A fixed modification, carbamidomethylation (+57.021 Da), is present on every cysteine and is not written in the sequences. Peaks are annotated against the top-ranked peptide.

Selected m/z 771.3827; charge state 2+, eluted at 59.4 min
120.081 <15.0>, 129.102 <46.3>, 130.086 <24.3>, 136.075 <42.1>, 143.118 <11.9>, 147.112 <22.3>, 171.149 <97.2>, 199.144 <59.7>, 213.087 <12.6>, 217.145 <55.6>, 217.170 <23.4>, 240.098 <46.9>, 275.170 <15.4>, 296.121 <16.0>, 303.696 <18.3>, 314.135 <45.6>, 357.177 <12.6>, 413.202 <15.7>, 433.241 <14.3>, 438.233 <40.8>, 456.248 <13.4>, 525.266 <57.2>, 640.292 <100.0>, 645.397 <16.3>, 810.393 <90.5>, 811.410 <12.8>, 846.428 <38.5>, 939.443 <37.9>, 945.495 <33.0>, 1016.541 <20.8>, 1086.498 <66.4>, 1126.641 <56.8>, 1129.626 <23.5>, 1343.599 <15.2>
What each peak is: [(640.292, "y6+"), (171.149, "a2+"), (810.393, "y8+"), (1086.498, "y10+"), (199.144, "b2+"), (525.266, "y5+"), (129.102, "y1-H2O+"), (136.075, "immonium Y"), (438.233, "y4+"), (939.443, "y9+"), (130.086, "y1-NH3+"), (147.112, "y1+"), (275.170, "y3+"), (1343.599, "y12+"), (120.081, "immonium F"), (456.248, "b4+"), (357.177, "internal VEQ")]
Rank 1: VVEQFEGLDSYGAK - probable
Calculated monoisotopic mass: 1540.7409 Da; Matched intensity: 62%; Backbone bonds with an ion: 9 of 13

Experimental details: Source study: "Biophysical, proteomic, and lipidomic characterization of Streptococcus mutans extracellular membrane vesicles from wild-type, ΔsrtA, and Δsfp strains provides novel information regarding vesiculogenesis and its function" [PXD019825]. Species sampled: Streptococcus mutans serotype C. Sample conditions: material: cytoplasmic membrane; medium: Terleckyj defined medium; genotype: srtA deletion. The sample was digested using trypsin. Instrument = Q Exactive HF.